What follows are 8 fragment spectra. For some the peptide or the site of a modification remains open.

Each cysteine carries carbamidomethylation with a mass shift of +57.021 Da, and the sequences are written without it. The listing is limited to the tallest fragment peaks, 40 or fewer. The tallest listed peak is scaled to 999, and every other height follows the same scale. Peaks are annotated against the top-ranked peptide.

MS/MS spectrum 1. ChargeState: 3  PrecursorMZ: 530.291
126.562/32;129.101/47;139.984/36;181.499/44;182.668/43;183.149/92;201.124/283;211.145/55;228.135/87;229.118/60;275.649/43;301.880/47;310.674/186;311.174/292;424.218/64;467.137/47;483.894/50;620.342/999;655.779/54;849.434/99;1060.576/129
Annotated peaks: y3 +NYK 424.218, y5 +PV 620.342, y5^2+ 310.674, b2 +DL 229.118, y1-H2O 129.101, a2 201.124, internal IP-CO 183.149, internal IP 211.145, internal LN 228.135
Best candidate: DLLNLEGTIPVNYK
Certainty: uncertain, 60%

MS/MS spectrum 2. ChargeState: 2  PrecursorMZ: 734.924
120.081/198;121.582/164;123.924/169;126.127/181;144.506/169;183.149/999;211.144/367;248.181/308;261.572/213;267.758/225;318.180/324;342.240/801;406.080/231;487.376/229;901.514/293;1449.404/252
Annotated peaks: y3 +PIL 342.240, b3 +FGL 318.180, b8 901.514, immonium F 120.081
Best candidate: FGLLLTQQPEPIL
Certainty: probable, 90%
Intensity explained: 32%
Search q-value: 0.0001
Taxon: Trichoplusia ni

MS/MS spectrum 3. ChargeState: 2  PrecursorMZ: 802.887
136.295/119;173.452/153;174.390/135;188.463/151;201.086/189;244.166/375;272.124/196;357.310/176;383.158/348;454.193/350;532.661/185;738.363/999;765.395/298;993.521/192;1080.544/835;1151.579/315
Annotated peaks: y2 +PK 244.166, y7 765.395, y9 +LD 993.521, y10 +S 1080.544, y11 +A 1151.579, b4 383.158, b5 +A 454.193, y15-H2O^2+ 738.363, internal AE 201.086, internal AAE 272.124
Best candidate: [-17.0265]-QAAEAASLDAQNAHPK
Certainty: probable, 90%
Intensity explained: 82%
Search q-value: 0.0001
Taxon: Trichoplusia ni

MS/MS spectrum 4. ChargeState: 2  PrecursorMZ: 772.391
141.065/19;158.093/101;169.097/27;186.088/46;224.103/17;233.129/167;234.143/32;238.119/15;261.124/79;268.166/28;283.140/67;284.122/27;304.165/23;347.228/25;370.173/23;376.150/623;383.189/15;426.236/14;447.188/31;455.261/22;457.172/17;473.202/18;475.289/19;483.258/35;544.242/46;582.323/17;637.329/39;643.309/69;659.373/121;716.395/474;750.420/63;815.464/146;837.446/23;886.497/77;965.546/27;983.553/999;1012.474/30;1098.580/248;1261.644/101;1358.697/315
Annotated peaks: y2 +SK 234.143, y3 +I 347.228, y5 +GA 475.289, y7 +PS 659.373, y8 +G 716.395, y9 +V 815.464, y10 +A 886.497, y11 +P 983.553, y12 +D 1098.580, y13 +Y 1261.644, y14 +P 1358.697, b2 +NA 186.088, b3 +P 283.140, y11-H2O 965.546, a2 158.093, internal AP 169.097, internal PY-CO 233.129, internal PY 261.124, internal PAV 268.166, internal DPA 284.122, internal PYD 376.150, internal PSGAI 426.236, internal APYD 447.188, internal PYDP 473.202, internal PYDPA 544.242, internal PYDPAV 643.309
Best candidate: NAPYDPAVGPSGAISK
Certainty: secure, 99%
Intensity explained: 92%
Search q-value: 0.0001

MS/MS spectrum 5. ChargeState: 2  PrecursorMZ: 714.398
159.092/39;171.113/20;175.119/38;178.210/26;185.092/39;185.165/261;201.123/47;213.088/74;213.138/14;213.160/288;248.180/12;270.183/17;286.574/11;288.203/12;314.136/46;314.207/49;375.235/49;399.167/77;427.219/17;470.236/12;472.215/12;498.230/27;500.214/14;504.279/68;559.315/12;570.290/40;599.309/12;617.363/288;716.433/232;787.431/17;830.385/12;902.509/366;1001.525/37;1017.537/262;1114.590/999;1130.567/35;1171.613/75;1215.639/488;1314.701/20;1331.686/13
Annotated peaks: y1 +R 175.119, y2 +I 288.203, y3 +S 375.235, y4 +E 504.279, y5 +L 617.363, y6 +V 716.433, y7 +W 902.509, y8 +D 1017.537, y9 +P 1114.590, y10 +T 1215.639, y11 +V 1314.701, b2 +IV 213.160, b3 +T 314.207, a2 185.165, internal PD-CO 185.092, internal VT 201.123, internal PD 213.088, internal TPD 314.136, internal PDW 399.167, internal TPDW 500.214, immonium W 159.092
Best candidate: IVTPDWVLESIR
Certainty: secure, 99%
Intensity explained: 90%
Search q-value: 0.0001

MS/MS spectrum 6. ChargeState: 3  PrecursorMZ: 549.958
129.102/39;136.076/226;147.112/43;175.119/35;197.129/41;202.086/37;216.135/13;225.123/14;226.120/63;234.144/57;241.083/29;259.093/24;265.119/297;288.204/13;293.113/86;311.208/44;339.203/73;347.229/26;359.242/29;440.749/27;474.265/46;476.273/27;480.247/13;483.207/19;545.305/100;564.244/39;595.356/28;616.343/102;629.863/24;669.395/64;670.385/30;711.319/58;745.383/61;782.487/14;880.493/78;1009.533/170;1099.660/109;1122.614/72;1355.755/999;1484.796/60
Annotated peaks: y1 +K 147.112, y2 +S 234.144, y3 +L 347.229, y4 +E 476.273, y12 1355.755, y13 +E 1484.796, b2 +YE 293.113, y1-H2O 129.102, y2-H2O 216.135, a2 265.119, internal PIRLD 595.356, immonium Y 136.076
Best candidate: YEPIRLDGIDELSK
Certainty: secure, 99%
Intensity explained: 57%
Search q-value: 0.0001

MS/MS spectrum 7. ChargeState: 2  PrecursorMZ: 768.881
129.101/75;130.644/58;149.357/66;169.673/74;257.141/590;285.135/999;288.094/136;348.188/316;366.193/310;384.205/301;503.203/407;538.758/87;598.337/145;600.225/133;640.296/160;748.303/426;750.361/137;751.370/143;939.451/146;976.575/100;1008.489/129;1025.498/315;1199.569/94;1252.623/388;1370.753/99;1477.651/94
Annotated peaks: y3 +SNK 348.188, y5 +HL 598.337, y10 1025.498, y12 +VQ 1252.623, b2 +HF 285.135, b3 +V 384.205, b10^2+ 538.758, y1-H2O 129.101, y10-NH3 1008.489, b3-H2O 366.193, a2 257.141
Best candidate: HFVQSGPADHLSNK
Certainty: probable, 90%
Intensity explained: 62%
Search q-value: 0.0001
Taxon: Trichoplusia ni

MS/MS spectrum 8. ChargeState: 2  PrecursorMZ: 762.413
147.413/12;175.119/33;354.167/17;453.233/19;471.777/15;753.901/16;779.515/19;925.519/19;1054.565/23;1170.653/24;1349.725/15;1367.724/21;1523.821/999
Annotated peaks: y1 +R 175.119, y7^2+ 471.777, y9 +VE 1170.653, b3 +[-17.0265]-QIE 354.167, b4 +V 453.233, b11 1349.725, y7-NH3 925.519, y8-NH3 1054.565, precursor-NH3^2+ 753.901, precursor 1523.821
Best candidate: [-17.0265]-QIEVEQQEILRR
Certainty: probable, 90%
Intensity explained: 96%
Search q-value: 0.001

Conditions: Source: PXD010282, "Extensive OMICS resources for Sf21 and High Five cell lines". The study's record names Spodoptera frugiperda and Trichoplusia ni. The proteins were cleaved with trypsin. Multiply charged fragments may be listed at their singly charged m/z, since the data were charge-deconvoluted.